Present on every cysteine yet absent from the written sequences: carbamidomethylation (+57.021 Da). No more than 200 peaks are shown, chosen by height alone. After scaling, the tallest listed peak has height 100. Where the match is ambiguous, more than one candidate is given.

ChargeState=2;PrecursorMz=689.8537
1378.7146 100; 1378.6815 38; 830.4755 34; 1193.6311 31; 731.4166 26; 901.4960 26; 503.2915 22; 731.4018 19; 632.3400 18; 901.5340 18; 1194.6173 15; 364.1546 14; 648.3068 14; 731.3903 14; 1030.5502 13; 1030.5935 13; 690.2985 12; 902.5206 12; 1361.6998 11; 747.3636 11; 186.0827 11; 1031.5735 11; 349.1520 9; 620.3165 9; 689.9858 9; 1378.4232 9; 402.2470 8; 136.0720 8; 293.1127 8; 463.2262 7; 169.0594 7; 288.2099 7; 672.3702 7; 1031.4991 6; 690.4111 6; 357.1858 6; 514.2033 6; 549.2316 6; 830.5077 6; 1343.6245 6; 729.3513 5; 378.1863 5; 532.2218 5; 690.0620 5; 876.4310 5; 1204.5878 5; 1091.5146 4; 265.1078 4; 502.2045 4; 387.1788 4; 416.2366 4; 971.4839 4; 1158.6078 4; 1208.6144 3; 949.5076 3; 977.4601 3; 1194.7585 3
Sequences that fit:
1. GQYEAVVETNLR, 0.99
Modifications: none
Calculated monoisotopic mass: 1377.6888 Da
Bond coverage: 10 of 11
Observed mass: 1377.693 Da
Order taken from the database: G1-Q2
Matched peaks: y3 (402.2470), y4 (503.2915), y5 (632.3400), y6 (731.4018), y7 (830.4755), y8 (901.4960), y9 (1030.5502), y10 (1193.6311), b3 (349.1520), b5 (549.2316), b6 (648.3068), b7 (747.3636), b9 (977.4601), b10 (1091.5146), b11 (1204.5878), b2-NH3 (169.0594), b7-H2O (729.3513)

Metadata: Proteolysis was carried out with trypsin. The measurements were made on TripleTOF 5600.